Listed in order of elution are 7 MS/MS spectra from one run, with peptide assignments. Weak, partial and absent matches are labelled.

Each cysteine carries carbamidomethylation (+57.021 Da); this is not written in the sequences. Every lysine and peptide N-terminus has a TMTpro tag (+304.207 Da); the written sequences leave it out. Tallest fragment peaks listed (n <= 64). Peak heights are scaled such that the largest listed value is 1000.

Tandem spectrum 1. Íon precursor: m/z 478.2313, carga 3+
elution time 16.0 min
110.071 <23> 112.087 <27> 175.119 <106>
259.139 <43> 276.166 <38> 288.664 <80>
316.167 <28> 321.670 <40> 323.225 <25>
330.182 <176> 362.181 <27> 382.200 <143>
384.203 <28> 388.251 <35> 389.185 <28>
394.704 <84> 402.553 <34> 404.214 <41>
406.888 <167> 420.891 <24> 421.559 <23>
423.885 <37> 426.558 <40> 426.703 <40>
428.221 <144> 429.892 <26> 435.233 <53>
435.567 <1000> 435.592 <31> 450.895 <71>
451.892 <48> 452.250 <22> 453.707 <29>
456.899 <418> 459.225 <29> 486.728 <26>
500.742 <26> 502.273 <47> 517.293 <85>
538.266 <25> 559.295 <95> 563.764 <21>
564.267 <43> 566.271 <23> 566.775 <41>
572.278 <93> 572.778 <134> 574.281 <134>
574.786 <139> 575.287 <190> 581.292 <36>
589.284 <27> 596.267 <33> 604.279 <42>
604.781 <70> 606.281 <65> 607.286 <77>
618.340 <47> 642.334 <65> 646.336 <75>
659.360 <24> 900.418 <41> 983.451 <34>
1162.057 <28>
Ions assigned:
112.087 R-17 immonium
175.119 y1
259.139 y2-17
276.166 y2
288.664 y5(2+)
330.182 y6-64(2+)
362.181 y6(2+)
394.704 y7-64(2+)
426.703 y7(2+)
452.250 b1
456.899 p-64(3+)
502.273 y4-17
517.293 b2-64
559.295 y5-17
581.292 b2
646.336 b3-64
659.360 y6-64
Proposed sequence: M(ox)EEM(ox)GSRTR
Confidence: probable, 85%
Next best: nothing close
Error: -3.5 ppm
Bond coverage: 6 of 8
Organism: Homo sapiens
Neutral mass: 1431.672 Da
Order not shown by the fragments: G5-R7

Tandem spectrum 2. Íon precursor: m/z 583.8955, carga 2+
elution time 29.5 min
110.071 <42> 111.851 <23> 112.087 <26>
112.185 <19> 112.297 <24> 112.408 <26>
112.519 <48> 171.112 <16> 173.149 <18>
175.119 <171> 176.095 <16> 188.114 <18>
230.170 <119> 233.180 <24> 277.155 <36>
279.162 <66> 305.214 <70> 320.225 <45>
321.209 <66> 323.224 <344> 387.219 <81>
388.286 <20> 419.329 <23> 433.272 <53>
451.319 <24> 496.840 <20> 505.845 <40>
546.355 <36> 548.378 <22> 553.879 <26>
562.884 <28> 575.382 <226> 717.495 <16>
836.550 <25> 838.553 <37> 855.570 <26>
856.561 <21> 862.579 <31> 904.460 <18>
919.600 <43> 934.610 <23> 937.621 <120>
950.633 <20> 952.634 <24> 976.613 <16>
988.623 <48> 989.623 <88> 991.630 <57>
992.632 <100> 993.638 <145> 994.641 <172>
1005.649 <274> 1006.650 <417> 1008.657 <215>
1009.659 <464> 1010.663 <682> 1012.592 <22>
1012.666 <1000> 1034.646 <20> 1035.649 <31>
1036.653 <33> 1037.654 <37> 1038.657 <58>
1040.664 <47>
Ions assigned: no ion series assigned
Proposed sequence: unknown
Neutral mass: 1165.776 Da

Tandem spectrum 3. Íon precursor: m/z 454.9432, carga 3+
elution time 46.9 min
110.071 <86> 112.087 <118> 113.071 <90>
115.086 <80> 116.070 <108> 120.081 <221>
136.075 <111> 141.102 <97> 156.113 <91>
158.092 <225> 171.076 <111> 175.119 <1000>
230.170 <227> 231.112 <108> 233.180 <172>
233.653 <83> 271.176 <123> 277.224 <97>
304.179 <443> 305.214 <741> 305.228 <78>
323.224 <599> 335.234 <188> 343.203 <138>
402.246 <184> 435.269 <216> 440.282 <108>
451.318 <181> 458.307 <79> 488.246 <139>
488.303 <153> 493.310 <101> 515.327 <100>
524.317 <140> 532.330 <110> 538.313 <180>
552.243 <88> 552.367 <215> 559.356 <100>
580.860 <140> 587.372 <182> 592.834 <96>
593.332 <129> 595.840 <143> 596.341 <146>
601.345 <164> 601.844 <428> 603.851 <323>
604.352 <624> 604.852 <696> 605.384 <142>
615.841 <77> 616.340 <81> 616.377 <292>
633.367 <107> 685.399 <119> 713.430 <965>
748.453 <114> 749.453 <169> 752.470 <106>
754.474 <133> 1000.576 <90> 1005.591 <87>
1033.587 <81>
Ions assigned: no ion series assigned
Proposed sequence: no peptide assigned
Neutral mass: 1361.808 Da

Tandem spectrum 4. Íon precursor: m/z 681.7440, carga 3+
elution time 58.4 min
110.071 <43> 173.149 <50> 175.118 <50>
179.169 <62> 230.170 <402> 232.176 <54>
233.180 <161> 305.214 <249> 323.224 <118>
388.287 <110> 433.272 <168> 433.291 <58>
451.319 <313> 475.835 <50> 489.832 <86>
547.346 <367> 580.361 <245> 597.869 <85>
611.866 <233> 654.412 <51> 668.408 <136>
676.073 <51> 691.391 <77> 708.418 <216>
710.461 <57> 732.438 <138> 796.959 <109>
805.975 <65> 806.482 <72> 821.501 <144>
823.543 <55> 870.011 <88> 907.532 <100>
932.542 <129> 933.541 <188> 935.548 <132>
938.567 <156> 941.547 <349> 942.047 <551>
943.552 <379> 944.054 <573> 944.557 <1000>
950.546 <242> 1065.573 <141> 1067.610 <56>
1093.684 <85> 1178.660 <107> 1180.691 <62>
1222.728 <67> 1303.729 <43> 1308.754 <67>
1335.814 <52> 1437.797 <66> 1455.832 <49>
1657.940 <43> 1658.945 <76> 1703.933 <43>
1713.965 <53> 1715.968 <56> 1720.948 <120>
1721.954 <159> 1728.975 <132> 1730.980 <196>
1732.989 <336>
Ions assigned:
305.214 cleaved tag
433.272 b1
451.319 y1
489.832 b3(2+)
547.346 b4(2+)
580.361 y2
668.408 b6(2+)
676.073 p-17(3+)
691.391 y3-17
708.418 y3
732.438 b7(2+)
796.959 b8(2+)
805.975 y8(2+)
806.482 y8(2+) M+1
932.542 y5-18
950.546 y5
1065.573 y6
1093.684 b4
1335.814 b6
Proposed sequence: QIKDLEQEK
Confidence: uncertain, 55%
Next best: QIKDELQEK, outside chance, 20%
Two adjacent residues could be the other way round.
Neutral mass: 2042.210 Da

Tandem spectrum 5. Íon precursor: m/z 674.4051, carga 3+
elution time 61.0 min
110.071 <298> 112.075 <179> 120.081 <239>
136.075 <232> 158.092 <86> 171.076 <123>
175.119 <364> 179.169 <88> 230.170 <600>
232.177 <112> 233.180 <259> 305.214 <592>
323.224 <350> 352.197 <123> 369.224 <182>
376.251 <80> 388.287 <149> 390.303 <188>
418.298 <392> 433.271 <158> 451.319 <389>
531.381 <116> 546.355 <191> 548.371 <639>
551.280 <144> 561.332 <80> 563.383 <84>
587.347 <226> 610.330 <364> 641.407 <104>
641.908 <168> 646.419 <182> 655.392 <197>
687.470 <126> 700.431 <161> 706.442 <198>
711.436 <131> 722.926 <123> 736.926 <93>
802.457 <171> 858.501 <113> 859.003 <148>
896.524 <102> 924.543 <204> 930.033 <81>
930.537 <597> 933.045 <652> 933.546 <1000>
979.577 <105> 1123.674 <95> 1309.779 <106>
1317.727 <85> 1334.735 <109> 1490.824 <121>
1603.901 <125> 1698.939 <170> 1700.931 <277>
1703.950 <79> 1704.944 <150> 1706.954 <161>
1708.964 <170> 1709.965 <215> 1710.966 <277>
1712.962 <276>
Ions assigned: no ion series assigned
Proposed sequence: no confident match
Neutral mass: 2020.193 Da

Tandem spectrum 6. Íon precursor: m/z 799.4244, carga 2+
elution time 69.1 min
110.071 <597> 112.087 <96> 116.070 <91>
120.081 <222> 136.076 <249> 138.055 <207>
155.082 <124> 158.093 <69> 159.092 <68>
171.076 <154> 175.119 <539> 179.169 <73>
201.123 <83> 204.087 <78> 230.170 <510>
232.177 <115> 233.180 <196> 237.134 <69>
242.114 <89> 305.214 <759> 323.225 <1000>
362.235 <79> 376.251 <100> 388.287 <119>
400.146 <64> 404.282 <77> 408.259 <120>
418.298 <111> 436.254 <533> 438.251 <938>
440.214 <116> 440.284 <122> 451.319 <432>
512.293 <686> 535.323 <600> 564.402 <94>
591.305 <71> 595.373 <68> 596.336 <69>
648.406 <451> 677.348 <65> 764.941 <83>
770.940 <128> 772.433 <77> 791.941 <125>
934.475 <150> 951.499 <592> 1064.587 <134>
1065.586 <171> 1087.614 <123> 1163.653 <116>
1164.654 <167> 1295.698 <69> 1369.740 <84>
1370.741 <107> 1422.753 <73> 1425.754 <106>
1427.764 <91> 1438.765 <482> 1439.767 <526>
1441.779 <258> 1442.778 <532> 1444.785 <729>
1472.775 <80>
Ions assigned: no ion series assigned
Proposed sequence: unassigned
Neutral mass: 1596.834 Da

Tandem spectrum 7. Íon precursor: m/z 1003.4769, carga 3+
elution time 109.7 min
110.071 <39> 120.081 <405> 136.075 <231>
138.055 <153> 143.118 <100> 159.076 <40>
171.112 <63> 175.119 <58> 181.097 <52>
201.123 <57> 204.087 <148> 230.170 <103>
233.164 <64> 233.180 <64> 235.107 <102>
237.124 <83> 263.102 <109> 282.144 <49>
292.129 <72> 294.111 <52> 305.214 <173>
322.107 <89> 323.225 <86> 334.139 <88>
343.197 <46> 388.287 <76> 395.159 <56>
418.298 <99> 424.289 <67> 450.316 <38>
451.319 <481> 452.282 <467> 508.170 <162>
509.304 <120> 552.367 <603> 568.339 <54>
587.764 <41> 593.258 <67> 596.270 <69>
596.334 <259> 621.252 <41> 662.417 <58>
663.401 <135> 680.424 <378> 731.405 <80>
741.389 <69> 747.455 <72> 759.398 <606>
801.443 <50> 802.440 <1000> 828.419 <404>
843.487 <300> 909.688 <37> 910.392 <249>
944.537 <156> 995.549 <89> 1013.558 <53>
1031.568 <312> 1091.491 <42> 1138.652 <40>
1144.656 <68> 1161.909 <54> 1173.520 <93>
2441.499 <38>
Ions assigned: no ion series assigned
Proposed sequence: no confident match
Neutral mass: 3007.409 Da

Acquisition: Biological source: Homo sapiens. The protein sample was treated with trypsin for digestion. Acquisition details: instrument Orbitrap Exploris 480, fragmentation HCD.